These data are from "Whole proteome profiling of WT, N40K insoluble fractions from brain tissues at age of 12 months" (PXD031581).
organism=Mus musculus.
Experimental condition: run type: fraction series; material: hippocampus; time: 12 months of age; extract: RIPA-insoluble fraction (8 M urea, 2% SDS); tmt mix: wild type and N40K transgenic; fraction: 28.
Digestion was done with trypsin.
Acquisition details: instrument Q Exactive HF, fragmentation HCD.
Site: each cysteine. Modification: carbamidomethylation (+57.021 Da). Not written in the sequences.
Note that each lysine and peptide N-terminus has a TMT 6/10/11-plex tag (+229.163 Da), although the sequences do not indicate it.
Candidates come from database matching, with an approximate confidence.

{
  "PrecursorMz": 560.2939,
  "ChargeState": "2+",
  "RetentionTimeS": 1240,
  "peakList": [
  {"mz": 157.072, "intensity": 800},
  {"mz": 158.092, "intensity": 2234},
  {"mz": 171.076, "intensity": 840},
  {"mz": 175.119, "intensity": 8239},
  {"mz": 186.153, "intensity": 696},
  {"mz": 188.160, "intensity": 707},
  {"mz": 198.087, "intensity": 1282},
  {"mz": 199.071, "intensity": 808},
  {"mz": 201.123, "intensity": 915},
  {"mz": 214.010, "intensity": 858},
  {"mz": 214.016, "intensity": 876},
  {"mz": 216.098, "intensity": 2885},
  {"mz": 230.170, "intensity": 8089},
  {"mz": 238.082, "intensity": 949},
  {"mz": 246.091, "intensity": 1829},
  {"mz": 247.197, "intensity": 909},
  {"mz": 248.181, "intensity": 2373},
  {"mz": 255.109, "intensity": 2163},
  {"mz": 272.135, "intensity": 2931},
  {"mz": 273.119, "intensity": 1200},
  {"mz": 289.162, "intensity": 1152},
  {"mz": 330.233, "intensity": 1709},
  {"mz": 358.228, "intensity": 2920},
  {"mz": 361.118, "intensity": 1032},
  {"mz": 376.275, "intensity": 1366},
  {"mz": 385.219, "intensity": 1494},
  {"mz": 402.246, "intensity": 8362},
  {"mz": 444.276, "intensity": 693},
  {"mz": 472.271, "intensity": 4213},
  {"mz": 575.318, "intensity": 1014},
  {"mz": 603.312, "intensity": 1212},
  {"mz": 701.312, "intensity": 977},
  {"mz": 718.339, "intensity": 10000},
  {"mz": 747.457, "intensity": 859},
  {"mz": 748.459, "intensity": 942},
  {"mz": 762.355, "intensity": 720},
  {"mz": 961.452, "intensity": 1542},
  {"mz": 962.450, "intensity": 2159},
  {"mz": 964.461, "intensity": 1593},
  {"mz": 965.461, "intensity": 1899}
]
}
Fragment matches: y1-NH3+ (158.092); y1+ (175.119); intact tag (230.170); int(NM) (246.091); y2-NH3+ (272.135); y2+ (289.162); a1+ (330.233); b1+ (358.228); int(NMD) (361.118); y3-NH3+ (385.219); y3+ (402.246); a2+ (444.276); b2+ (472.271); a3+ (575.318); b3+ (603.312); b4-NH3+ (701.312); b4+ (718.339); y6+ (762.355)
Putative peptide: QNMDINR
Assignment confidence: almost certain, 99%
Molecular formula: C42[13C]4H79N14[15N]O15S
Error: +2.4 ppm
Explained intensity: 67%
Cleavages seen: 6 of 6
Source protein: Dedicator of cytokinesis protein 1 (Dock1, Q8BUR4)
Protein positions: 207-213
Observed mass: 1118.573 Da
Order not fixed by the main ion series: none